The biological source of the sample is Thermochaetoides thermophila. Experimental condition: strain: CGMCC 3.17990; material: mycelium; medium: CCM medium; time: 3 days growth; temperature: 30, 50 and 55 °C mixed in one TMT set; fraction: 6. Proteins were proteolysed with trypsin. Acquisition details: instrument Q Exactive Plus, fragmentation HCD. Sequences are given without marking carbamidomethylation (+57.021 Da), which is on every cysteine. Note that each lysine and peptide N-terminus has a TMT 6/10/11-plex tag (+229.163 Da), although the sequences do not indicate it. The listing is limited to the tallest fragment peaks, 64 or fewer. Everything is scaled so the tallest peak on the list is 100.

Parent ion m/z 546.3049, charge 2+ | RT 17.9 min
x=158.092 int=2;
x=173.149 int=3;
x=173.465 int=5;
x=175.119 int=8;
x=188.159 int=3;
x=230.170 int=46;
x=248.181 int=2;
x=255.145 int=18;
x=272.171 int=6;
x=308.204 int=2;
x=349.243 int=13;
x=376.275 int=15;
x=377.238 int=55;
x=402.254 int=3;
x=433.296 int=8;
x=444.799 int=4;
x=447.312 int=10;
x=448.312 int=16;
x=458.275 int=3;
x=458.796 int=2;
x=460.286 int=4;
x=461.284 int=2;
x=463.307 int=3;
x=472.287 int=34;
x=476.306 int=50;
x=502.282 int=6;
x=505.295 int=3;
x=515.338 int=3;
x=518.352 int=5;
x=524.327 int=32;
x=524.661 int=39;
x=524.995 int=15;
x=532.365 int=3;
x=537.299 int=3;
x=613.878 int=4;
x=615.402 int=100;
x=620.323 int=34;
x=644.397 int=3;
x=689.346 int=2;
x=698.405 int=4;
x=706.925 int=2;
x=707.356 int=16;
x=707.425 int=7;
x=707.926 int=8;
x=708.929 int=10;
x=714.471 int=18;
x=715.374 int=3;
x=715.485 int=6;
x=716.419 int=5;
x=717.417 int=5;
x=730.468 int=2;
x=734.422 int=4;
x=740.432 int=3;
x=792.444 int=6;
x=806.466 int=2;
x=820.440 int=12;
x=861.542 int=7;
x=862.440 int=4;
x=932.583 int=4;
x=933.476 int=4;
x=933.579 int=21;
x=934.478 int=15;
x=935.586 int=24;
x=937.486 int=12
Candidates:
1. FQDSLPR, probability 99%
Error: -2.0 ppm | Intensity explained: 34% | Backbone bonds with an ion: 6 of 6 | Protein: Carnitine O-acetyltransferase, mitochondrial (CTHT_0034140, G0S646) | Location: 28-34 | Species: Chaetomium thermophilum | Neutral mass: 1090.595 Da | Order taken from the database: none
Peak annotations: 158.092 y1-NH3, 175.119 y1, 230.170 whole tag, 255.145 y2-NH3, 272.171 y2, 349.243 a1, 377.238 b1, 472.287 y4, 505.295 b2, 537.299 prec-H2O^2, 620.323 b3, 689.346 b4-H2O, 707.356 b4, 715.374 y6, 792.444 a5, 820.440 b5